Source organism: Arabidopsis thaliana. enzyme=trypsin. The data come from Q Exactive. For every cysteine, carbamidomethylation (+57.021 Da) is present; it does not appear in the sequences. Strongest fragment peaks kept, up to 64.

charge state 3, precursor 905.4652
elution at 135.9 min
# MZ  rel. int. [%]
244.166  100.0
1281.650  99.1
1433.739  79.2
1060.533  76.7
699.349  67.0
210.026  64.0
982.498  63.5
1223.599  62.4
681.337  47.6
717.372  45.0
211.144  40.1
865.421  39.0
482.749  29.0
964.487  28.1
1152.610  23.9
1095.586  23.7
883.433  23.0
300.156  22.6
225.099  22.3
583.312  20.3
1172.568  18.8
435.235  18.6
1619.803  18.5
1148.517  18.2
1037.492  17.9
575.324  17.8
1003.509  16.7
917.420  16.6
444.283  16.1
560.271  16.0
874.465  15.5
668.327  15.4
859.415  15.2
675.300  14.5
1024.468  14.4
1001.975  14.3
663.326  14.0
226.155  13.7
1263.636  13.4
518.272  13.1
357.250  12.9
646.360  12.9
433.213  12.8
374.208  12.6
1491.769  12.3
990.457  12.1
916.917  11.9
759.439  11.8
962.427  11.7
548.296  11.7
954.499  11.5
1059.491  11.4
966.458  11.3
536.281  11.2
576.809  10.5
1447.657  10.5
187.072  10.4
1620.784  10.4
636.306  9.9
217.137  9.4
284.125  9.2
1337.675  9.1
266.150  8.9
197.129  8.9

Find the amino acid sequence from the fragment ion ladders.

For precursor m/z 905.4652 and charge 3+: neutral mass 2713.374 Da.

Here is the y series, read from the C-terminus and starting from water plus a proton (19.018):
y2 244.166: +225.148 = tentatively K + P, order unknown
y3 357.250: +113.084 = L/I
y4 444.283: +87.033 = S
y5 575.324: +131.041 = M
y6 646.360: +71.036 = A
y7 759.439: +113.079 = L/I
y8 874.465: +115.026 = D
y9 1003.509: +129.044 = E
y10 1060.533: +57.024 = G
y11 1223.599: +163.066 = Y
y13 1433.739: +210.140 = tentatively L/I + P, order unknown
y? 1619.803: +186.064 = tentatively W, or A + D, or E + G, order unknown
What remains between the final y ion and the whole peptide (MH+)? 1094.58 = a stretch of undetermined residues

b series, reading in from the N-terminus, initial value a proton (1.007):
b2 225.099: +224.092 = tentatively H + S, order unknown
b4 435.235: +210.136 = tentatively L/I + P, order unknown
b5 536.281: +101.046 = T
b6 699.349: +163.068 = Y
b8 883.433: +184.084 = tentatively P + S, order unknown
b9 982.498: +99.065 = V
b10 1095.586: +113.088 = L/I
b11 1152.610: +57.024 = G
b12 1281.650: +129.040 = E
b14 1491.769: +210.119 = tentatively L/I + P, order unknown

That gives {224.092}{210.136}TY{184.084}VLGE{210.119}YGEDLAMSL{225.148}; these steps do not settle the rest. Read L as L or I.

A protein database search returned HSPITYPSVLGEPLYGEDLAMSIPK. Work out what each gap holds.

The gap of 224.092 is HS, calculated 224.091.
The gap of 210.136 is PI, calculated 210.137.
The gap of 184.084 is PS, calculated 184.085.
The gap of 210.119 is PL, calculated 210.137.
The gap of 225.148 is PK, calculated 225.148.
The whole peptide comes to 2713.367 Da, against 2713.374 measured.

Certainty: confident
Fragment assignments: 244.166: y(2), 1281.650: b(12), 1433.739: y(13), 1060.533: y(10), 699.349: b(6), 982.498: b(9), 1223.599: y(11), 681.337: b(6)-H2O, 717.372: y(13)^2, 211.144: PI internal, 865.421: b(8)-H2O, 482.749: b(9)-H2O^2, 964.487: b(9)-H2O, 1152.610: b(11), 1095.586: b(10), 883.433: b(8), 300.156: LGE internal, 225.099: b(2), 583.312: PSVLGE internal, 435.235: b(4), 1619.803: y(15), 575.324: y(5), 1003.509: y(9), 444.283: y(4), 560.271: PLYGE internal, 874.465: y(8), 675.300: PLYGED internal, 226.155: y(2)-H2O, 1263.636: b(12)-H2O, 518.272: b(5)-H2O, 357.250: y(3), 646.360: y(6), 433.213: b(8)-H2O^2, 374.208: PLY internal, 1491.769: b(14), 759.439: y(7), 548.296: b(10)^2, 536.281: b(5), 576.809: b(11)^2, 187.072: GE internal, 284.125: GEP internal